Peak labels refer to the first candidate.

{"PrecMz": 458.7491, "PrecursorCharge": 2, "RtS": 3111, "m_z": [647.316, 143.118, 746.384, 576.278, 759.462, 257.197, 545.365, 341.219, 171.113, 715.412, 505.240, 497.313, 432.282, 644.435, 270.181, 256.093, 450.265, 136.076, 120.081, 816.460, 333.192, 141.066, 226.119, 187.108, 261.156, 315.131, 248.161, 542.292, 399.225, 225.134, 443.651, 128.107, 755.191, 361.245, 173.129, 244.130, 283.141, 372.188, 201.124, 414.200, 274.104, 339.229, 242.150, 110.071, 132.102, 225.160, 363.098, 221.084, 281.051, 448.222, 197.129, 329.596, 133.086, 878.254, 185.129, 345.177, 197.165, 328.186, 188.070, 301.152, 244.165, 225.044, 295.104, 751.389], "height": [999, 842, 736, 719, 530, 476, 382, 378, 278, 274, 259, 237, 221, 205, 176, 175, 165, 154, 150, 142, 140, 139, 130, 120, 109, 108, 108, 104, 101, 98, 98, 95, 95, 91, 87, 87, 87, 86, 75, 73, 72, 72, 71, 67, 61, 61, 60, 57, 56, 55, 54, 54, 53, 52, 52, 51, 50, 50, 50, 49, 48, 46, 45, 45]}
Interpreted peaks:
143.118: a2
171.113: b2
242.150: int(VAA)
244.130: int(DK)
270.181: b3
301.152: int(GDK)
315.131: int(AAGD)
333.192: y2
341.219: b4
372.188: int(AGDK)
448.222: y3
505.240: y4
576.278: y5
647.316: y6
746.384: y7
Proposed peptides:
1. AVVAAGDKW (prob. 99%)
Chemical formula: C42H65N11O12
Bonds covered: 6 of 8
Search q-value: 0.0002
Protein: Poly(U)-binding-splicing factor PUF60 (PUF60, Q9UHX1)
Location: 25-33
Organism: Homo sapiens
Observed mass: 915.484 Da
Residues the ladder does not order: A1-V2, K8-W9
Probable second peptide in the scan: GTDVIALTK [z=2] - y2 248.161, b3 274.104, y3 361.245, y4 432.282, y5 545.365, y6 644.435, y7 759.462

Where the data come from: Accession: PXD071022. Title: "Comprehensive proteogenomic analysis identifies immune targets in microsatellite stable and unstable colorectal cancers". The sample was obtained from Homo sapiens. The sample: material: primary tumor tissue (colon); clinical group: gastrointestinal stromal tumor; extract: HLA class I peptides (W6/32 immunoprecipitation). There was no protease digestion in this experiment. MS/MS acquired on Orbitrap Ascend.